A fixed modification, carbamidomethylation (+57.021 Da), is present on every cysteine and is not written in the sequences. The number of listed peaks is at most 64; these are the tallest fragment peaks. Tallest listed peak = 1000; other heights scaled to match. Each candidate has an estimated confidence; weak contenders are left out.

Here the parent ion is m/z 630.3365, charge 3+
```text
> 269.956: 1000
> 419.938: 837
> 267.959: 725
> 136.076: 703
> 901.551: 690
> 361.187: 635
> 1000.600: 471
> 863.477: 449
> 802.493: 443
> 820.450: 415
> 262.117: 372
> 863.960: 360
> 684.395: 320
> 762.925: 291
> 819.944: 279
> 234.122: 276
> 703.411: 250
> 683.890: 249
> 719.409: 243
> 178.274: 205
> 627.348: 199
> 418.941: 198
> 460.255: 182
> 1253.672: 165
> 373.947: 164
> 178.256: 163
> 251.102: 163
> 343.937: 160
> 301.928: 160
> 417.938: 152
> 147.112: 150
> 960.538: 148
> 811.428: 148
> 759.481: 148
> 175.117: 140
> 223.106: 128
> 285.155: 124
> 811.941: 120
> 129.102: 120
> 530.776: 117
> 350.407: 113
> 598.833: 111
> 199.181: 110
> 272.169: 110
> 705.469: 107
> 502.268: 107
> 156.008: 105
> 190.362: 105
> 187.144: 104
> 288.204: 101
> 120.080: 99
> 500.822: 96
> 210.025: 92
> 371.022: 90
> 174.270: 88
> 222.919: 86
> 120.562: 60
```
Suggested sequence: YSNSALGHVNSTIKELR
Assignment confidence: almost certain
Other contenders: none
PTMs: none | Calculated mass: 1887.9803 Da | Share of listed intensity explained: 32% | Bonds covered: 11 of 16 | From protein: Reticulon-4 (Rtn4, Q99P72) | Species: Mus musculus | Precursor neutral mass: 1887.988 Da | Stretches of unproven order: H8-V9, N10-S11, T12-E15
Interpreted peaks: Y immonium at 136.076; y1 at 175.117; a2 at 223.106; b2 at 251.102; y2 at 288.204; y10 2+ at 598.833; y11 2+ at 627.348; y12 2+ at 683.890; y12 2+ M+1 at 684.395; y13 2+ at 719.409; y6 at 759.481; y14 2+ at 762.925; y15-NH3 2+ at 811.428; y15 2+ at 819.944; y15 2+ M+1 at 820.450; y16 2+ at 863.477; y8 at 960.538; y11 at 1253.672

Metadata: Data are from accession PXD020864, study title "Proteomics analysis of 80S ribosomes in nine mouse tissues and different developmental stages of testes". The sample was obtained from Mus musculus. The protease used was trypsin. The instrument in this experiment was Orbitrap Fusion Lumos; ions were fragmented by HCD.